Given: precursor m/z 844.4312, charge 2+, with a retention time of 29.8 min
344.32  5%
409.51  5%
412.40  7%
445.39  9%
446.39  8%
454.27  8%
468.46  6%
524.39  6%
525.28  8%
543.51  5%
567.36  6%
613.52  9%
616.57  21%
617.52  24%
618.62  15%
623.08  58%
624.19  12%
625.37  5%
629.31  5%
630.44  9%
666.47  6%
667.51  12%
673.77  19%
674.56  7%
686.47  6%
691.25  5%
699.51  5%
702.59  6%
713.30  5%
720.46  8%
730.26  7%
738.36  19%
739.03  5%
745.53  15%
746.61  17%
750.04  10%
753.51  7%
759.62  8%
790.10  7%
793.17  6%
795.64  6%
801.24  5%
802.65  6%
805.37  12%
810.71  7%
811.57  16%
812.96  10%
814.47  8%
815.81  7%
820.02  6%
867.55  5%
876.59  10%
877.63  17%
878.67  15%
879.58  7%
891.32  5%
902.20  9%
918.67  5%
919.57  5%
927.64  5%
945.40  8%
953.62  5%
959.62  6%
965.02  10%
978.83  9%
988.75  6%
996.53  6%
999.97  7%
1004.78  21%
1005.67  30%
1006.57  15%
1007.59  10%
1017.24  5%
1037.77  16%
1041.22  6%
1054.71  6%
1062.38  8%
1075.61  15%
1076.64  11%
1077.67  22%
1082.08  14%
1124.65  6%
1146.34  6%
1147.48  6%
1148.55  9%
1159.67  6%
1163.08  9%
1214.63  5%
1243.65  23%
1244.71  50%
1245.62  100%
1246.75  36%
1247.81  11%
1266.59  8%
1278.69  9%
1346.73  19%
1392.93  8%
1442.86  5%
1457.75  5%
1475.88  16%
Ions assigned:
ion	m/z
y3 +LNR[+10.0083]	412.40
y5 +GF	616.57
y6 +E	745.53
y7 +M	876.59
y8 +Q	1004.78
y9 +A	1075.61
y11 +PA	1243.65
b3 +TLE	344.32
b4 +T	445.39
b6 +PA	613.52
b5-H2O	524.39
b7-H2O	666.47
b8-NH3	795.64
b10-H2O	1054.71
a14	1475.88
y9 13C	1076.64
Top hit: TLETPAAQMEGFLNR[+10.0083] - probable
Modified residues: a heavy SILAC label on R15; Molecular formula: C66[13C]6H116N16[15N]4O24S; Monoisotopic mass: 1686.8275 Da; Share of listed intensity explained: 16%; Bonds covered: 8 of 14; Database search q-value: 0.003; Species: Mus musculus; Neutral mass: 1686.848 Da; Order not shown by the fragments: T1-E3, P5-A6, G11-F12, L13-R15

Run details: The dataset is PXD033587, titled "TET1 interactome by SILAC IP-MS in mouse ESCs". organism=Mus musculus. Peptides were produced with trypsin as the protease. The spectra come from LTQ Orbitrap Velos, and fragmentation was by CID. Fragment masses are of low resolution, good to about 0.5 m/z.